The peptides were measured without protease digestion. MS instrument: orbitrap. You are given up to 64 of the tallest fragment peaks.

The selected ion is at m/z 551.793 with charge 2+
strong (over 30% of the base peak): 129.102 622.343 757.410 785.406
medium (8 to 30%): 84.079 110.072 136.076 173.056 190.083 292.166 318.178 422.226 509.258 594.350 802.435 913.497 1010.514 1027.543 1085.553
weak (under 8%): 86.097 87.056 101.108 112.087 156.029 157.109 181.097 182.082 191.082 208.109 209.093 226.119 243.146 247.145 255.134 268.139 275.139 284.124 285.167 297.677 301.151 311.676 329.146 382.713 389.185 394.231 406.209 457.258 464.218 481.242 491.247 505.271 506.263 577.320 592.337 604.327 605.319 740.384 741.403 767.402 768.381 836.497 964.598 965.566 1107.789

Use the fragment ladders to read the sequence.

The precursor appears at m/z 551.793 with charge 2+; its neutral mass is 1101.571 Da.

y fragments, read from the C-terminus, starting with one water and one proton (19.018):
y2 190.083: +171.065 = a gap that could be G + N
y3 318.178: +128.095 = K
y4 481.242: +163.064 = Y
Final y -> MH+: 621.34 = a gap (residues unknown)

Reading the b ions from the N-terminus, with a proton (1.007) as the start:
b2 285.167: +284.160 = a gap that could be Q + R
b3 422.226: +137.059 = H
b4 509.258: +87.032 = S
b5 622.343: +113.085 = L/I
b6 785.406: +163.063 = Y
b7 913.497: +128.091 = K
b8 1027.543: +114.046 = N
MH+ minus water minus the last b ion: 57.03 = G

Combined: [284.160]HSLYKNG. These steps give only the mass of each gap. L = Leu or Ile.

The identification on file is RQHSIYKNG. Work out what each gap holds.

284.160 Da is RQ, whose residues add up to 284.160.
Total: 1101.568 Da calculated, 1101.571 Da from the precursor.

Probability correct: 0.99
Marked peaks:
- b_6, 785.406
- b_5, 622.343
- a_6, 757.410
- a_5, 594.350
- b_7, 913.497
- int(YK), 292.166
- immonium Y, 136.076
- y_2, 190.083
- immonium H, 110.072
- y_3, 318.178
- b_4, 509.258
- b_8-NH3, 1010.514
- y_2-NH3, 173.056
- b_8, 1027.543
- b_3, 422.226
- y_4, 481.242
- y_3-NH3, 301.151
- immonium L/I, 86.097
- b_6-NH3, 768.381
- b_2, 285.167
- b_4-H2O, 491.247
- immonium N, 87.056
- b_5-NH3, 605.319
- b_7++, 457.258
- int(KN), 243.146
- b_5++, 311.676
- b_8-H2O++, 505.271
- b_2-NH3, 268.139
- b_4++, 255.134
- y_4-NH3, 464.218
- int(YKN), 406.209
- a_3, 394.231
- b_5-H2O, 604.327
- immonium R-NH3, 112.087
- immonium K, 101.108
- b_6-H2O, 767.402